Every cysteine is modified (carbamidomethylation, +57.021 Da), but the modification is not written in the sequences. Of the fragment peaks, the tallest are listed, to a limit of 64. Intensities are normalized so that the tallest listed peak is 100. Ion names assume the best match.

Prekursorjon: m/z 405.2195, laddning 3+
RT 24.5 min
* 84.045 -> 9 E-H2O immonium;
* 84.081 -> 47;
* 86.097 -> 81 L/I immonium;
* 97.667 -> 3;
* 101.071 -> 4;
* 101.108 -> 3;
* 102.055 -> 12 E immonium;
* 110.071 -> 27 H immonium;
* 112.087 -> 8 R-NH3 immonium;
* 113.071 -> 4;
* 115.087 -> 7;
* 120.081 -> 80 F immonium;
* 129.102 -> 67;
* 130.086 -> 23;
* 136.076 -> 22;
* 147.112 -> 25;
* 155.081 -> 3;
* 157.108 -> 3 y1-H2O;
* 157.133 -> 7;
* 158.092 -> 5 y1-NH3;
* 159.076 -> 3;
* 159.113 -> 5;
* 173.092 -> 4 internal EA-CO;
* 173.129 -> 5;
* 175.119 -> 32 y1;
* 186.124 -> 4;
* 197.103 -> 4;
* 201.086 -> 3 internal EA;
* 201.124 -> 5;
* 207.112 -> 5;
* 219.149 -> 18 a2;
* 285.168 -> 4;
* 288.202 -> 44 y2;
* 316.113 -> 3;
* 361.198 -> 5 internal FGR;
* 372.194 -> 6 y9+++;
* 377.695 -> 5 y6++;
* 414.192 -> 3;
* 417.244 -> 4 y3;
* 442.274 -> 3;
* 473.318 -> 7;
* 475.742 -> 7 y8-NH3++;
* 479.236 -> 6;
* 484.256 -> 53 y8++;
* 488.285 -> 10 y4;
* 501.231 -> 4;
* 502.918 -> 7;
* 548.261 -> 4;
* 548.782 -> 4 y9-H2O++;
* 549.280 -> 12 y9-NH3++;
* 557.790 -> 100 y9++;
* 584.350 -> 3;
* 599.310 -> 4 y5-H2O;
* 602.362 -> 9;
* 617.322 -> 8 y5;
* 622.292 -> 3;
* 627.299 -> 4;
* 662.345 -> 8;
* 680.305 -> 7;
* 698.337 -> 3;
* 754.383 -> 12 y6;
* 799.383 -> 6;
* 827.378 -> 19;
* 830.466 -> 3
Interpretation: VFGRHEAEIR
Posterior probability: 99%
Could also be: n/a
Formula: C53H84N18O15
Backbone bonds with an ion: 8 of 9
Observed mass: 1212.637 Da

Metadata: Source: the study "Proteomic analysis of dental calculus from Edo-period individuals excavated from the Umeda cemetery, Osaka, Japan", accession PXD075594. Recorded for this sample: organism: Homo sapiens; material: dental calculus (archaeological). The protease here was trypsin. For these measurements the instrument was Q Exactive Plus and fragmentation was done by HCD.